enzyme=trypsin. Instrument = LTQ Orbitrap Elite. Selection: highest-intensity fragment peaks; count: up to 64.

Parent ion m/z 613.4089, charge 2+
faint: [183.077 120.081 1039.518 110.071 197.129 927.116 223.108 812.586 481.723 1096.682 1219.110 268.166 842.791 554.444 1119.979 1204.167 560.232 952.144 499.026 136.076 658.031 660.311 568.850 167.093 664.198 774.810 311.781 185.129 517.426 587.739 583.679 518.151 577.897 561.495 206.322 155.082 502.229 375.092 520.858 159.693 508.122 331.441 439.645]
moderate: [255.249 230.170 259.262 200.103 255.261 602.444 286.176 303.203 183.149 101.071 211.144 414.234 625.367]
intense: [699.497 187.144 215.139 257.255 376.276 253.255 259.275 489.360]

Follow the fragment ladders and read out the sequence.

The 2+ precursor at m/z 613.4089 corresponds to a neutral mass of 1224.803 Da.

For the y series, read from the C-terminus and start from water plus a proton (19.018):
y1 376.276: +357.258 = K(+229.16)
y2 489.360: +113.084 = L/I
y3 602.444: +113.084 = L/I
y4 699.497: +97.053 = P
y5 812.586: +113.089 = L/I
From the last y ion to the whole peptide (MH+): 413.22 = a gap (residues unknown)

b series | from N-terminus | start H+ (1.007):
b2 215.139: +214.132 = perhaps L/I + T (order unknown)
b3 286.176: +71.037 = A
b4 414.234: +128.058 = Q

Combined: {214.132}AQLPLLK[TMT6plex]. These steps give only the mass of each gap. L stands for leucine or isoleucine, which have the same mass.

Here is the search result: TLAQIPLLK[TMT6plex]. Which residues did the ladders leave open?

TL accounts for the 214.132 gap (calc. 214.132).
Its calculated mass is 1224.801 Da, and the precursor gives 1224.803.

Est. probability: 0.99
Fragment matches: y(1) 376.276, y(2) 489.360, y(3) 602.444, y(4) 699.497, y(5) 812.586, b(2) 215.139, b(3) 286.176, b(4) 414.234, b(2)-H2O 197.129, b(3)-H2O 268.166, a(2) 187.144, IP-CO internal 183.149, LA internal 185.129, AQ internal 200.103, IP internal 211.144, imm Q 101.071, whole tag 230.170